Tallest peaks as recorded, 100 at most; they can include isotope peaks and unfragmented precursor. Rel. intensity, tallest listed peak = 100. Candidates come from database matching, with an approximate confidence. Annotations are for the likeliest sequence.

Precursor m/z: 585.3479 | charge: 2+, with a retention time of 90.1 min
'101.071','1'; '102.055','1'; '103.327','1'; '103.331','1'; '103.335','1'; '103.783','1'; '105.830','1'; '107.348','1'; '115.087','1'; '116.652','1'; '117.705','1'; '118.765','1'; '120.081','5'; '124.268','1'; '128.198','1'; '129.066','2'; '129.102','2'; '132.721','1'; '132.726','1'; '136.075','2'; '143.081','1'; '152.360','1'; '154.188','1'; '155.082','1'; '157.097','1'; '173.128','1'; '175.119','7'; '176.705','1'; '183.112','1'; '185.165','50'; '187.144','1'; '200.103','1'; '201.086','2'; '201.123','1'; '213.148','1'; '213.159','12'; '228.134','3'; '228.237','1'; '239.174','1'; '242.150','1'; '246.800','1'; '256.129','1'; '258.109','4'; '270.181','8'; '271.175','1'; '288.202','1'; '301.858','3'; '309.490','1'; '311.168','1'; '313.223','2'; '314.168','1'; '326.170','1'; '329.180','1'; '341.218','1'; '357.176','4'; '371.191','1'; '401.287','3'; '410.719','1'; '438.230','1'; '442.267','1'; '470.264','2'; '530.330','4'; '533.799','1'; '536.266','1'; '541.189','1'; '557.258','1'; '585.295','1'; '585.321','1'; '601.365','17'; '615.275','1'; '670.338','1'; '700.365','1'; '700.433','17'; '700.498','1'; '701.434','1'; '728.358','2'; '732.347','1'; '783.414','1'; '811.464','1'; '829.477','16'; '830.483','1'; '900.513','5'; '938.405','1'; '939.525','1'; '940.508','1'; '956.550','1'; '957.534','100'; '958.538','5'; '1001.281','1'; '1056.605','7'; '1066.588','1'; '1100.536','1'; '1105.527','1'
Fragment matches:
175.119  y1
288.202  y2
401.287  y3
530.330  y4
601.365  y5
700.433  y6
829.477  y7
900.513  y8
957.534  y9
1056.605  y10
213.159  b2
270.181  b3
341.218  b4
470.264  b5
271.175  y2-NH3
811.464  y7-H2O
939.525  y9-H2O
940.508  y9-NH3
185.165  a2
313.223  a4
442.267  a5
101.071  internal-GA-CO
129.066  internal-GA
129.102  internal-VG-CO
157.097  internal-VG
201.086  internal-AQ(deam)
228.134  internal-VGA
258.109  internal-GAQ(deam)
314.168  internal-AEL
357.176  internal-VGAQ(deam)
371.191  internal-AQ(deam)VA
102.055  imm E
701.434  y6 isotope
830.483  y7 isotope
958.538  y9 isotope
Possible sequences:
* LVGAQ(deam)VAELIR [almost certain]
Elemental formula: C52H92N14O16
Monoisotopic mass: 1168.6816 Da
Precursor mass error: -0.3 ppm
Share of listed intensity explained: 83%
Cleavages seen: 10 of 10
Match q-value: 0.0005
Source protein: Inactive pancreatic lipase-related protein 1 (Pnliprp1, A0A2B4SNE4)
Protein positions: 179-189
Protein's organism: Stylophora pistillata
Precursor neutral mass: 1168.681 Da

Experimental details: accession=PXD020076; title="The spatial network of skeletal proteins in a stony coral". The sample was obtained from Stylophora pistillata. Experimental condition: material: skeleton (cleaned skeletal powder); treatment: BS3 cross-linking; extract: EDTA-soluble skeletal organic matrix. The proteins had been digested by trypsin. Spectrometer: Q Exactive HF.